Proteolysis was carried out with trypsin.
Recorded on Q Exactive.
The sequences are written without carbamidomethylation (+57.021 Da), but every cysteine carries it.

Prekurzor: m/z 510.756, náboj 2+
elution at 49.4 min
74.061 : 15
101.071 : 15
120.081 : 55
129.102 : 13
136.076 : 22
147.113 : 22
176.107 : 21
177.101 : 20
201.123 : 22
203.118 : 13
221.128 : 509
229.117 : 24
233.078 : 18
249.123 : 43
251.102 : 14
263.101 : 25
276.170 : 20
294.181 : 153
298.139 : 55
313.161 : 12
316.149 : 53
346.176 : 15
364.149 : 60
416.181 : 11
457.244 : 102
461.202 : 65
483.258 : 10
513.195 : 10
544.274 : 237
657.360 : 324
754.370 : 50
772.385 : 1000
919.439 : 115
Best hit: TFDLSYFK
Assignment confidence: firm, 99%
Share of listed intensity explained: 90%
Cleavages seen: 6 of 7
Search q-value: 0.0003
Stretches of unproven order: T1-F2
Assigned peaks:
147.11,y1
294.18,y2
457.24,y3
544.27,y4
657.36,y5
772.39,y6
249.12,b2
364.15,b3
129.10,y1-H2O
276.17,y2-H2O
754.37,y6-H2O
74.06,a1
221.13,a2
201.12,internal LS
229.12,internal DL
251.10,internal SY
263.10,internal FD
298.14,internal DLS-H2O
316.15,internal DLS
120.08,imm. F
136.08,imm. Y